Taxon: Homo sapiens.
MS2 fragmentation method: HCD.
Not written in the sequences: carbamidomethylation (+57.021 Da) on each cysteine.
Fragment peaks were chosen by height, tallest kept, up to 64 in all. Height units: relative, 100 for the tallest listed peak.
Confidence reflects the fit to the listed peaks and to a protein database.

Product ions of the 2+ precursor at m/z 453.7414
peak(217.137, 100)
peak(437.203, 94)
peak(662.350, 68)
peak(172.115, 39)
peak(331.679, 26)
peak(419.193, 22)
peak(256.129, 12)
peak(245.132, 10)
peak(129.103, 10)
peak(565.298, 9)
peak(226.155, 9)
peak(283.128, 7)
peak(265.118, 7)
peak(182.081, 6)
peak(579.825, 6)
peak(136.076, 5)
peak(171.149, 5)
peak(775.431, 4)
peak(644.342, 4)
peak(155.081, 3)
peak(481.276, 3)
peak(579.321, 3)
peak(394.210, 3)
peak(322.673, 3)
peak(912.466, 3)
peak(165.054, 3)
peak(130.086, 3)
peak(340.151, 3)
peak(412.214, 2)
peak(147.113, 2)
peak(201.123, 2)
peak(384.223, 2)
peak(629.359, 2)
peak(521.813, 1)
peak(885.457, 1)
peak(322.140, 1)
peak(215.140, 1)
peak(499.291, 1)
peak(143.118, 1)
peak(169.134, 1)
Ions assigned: y1 +Y = 182.08; y2 +T = 283.13; y3 +G = 340.15; y4 +P = 437.20; y5 +K = 565.30; y6 +P = 662.35; y6^2+ = 331.68; y7 +L = 775.43; b2 +ML = 245.13; y2-H2O = 265.12; y3-H2O = 322.14; y4-H2O = 419.19; y6-H2O = 644.34; y6-H2O^2+ = 322.67; a2 = 217.14; internal PG = 155.08; internal PK = 226.16; internal PGT = 256.13; internal KPGT = 384.22; internal PKPGT = 481.28; imm(Y) = 136.08
Top candidate: MLPKPGTY, probability 0.99
PTMs: none; Formula: C42H67N9O11S; Explained intensity: 82%; Protein: CST complex subunit TEN1 (TEN1, Q86WV5); Position in protein: 2-9; Stretches of unproven order: none